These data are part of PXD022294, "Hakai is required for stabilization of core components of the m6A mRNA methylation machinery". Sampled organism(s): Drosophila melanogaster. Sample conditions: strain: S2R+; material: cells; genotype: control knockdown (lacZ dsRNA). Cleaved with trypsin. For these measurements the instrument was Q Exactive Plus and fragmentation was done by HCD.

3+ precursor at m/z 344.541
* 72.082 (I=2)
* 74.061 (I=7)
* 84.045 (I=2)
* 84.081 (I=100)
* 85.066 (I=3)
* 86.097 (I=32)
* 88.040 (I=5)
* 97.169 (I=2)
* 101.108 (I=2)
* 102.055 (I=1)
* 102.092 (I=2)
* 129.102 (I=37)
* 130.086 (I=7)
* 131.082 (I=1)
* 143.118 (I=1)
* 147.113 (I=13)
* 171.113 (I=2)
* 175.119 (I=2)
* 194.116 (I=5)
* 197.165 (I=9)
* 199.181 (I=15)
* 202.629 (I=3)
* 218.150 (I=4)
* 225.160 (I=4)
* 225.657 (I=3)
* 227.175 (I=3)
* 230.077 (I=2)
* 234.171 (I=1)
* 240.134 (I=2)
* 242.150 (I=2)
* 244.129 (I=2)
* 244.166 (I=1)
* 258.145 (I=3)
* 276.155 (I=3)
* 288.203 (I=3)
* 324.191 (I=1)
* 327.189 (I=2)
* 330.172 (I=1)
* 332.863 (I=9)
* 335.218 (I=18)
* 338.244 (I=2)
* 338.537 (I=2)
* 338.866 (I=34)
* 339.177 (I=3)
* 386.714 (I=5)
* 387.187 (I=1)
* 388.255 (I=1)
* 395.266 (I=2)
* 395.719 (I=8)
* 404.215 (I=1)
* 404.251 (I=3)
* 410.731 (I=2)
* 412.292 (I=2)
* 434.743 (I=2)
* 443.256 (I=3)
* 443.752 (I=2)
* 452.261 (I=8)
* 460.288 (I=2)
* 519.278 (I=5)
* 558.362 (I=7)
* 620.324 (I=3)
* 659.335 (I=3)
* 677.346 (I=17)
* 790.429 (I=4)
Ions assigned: 147.113 y1, 74.061 y1^2+, 276.155 y2, 404.251 y3, 202.629 y3^2+, 519.278 y4, 620.324 y5, 677.346 y6, 339.177 y6^2+, 790.429 y7, 395.719 y7^2+, 452.261 y8^2+, 412.292 b4, 443.256 b8^2+, 129.102 y1-H2O, 130.086 y1-NH3, 258.145 y2-H2O, 194.116 y3-NH3^2+, 659.335 y6-H2O, 330.172 y6-H2O^2+, 386.714 y7-H2O^2+, 443.752 y8-NH3^2+, 225.160 b2-NH3, 338.244 b3-NH3, 395.266 b4-NH3, 434.743 b8-NH3^2+, 101.108 a1, 338.537 prec-H2O^3+, 338.866 prec-NH3^3+, 143.118 internal LG-CO, 171.113 internal LG, 199.181 internal LL-CO, 227.175 internal LL, 244.129 internal DK, 387.187 internal LGTD, 84.045 imm E-H2O, 84.081 imm K-NH3, 86.097 imm L/I, 88.040 imm D, 102.055 imm E
Peptide: KLLGTDKEK [99%]
Formula: C45H82N12O15 | Share of listed intensity explained: 81% | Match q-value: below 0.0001 | Protein match: Secretory 24CD, isoform C (Sec24CD, M9PC99) | Protein positions: 762-770 | Taxon: Drosophila melanogaster | Measured neutral mass: 1030.601 Da | Order not shown by the fragments: none